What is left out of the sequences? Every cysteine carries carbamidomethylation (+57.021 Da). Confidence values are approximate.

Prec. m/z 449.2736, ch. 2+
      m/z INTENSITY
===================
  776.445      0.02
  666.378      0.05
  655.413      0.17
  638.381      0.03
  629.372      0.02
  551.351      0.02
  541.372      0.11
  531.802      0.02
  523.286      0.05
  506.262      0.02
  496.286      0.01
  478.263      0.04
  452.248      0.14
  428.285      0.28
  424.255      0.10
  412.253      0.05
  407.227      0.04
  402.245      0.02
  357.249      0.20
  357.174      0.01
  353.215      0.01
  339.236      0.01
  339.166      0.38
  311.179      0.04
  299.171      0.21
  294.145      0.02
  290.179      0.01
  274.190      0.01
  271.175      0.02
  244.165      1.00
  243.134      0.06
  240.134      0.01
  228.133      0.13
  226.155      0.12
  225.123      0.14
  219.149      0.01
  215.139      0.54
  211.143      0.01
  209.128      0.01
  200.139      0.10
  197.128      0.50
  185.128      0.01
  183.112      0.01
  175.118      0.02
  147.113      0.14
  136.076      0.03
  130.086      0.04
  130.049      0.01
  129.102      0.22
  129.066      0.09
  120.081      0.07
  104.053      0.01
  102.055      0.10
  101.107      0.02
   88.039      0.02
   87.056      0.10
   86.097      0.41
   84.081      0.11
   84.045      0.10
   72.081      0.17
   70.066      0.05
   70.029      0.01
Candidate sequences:
1. EINLALPK | near certain
Monoisotopic mass: 896.5331 Da
Error: -0.5 ppm
Intensity explained: 78%
Backbone bonds with an ion: 6 of 7
Precursor neutral mass: 896.533 Da
Order not fixed by the main ion series: E1-I2
Labelled peaks: 70.066 imm. P, 84.045 imm. E-H2O, 84.081 imm. K-NH3, 86.097 imm. L/I, 87.056 imm. N, 101.107 imm. K, 102.055 a1, 129.102 y1-H2O, 130.086 y1-NH3, 147.113 y1, 185.128 LA internal, 200.139 IN-CO internal, 211.143 LP internal, 215.139 a2, 225.123 b2-H2O, 226.155 y2-H2O, 228.133 IN internal, 243.134 b2, 244.165 y2, 299.171 NLA internal, 339.166 b3-H2O, 339.236 y3-H2O, 357.174 b3, 357.249 y3, 412.253 INLA internal, 428.285 y4, 452.248 b4-H2O, 523.286 b5-H2O, 541.372 y5, 638.381 y6-NH3, 655.413 y6

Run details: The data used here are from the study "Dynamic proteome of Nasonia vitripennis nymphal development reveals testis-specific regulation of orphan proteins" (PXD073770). Source organism: Nasonia vitripennis. The proteins underwent trypsin digestion. Instrument = Q Exactive HF.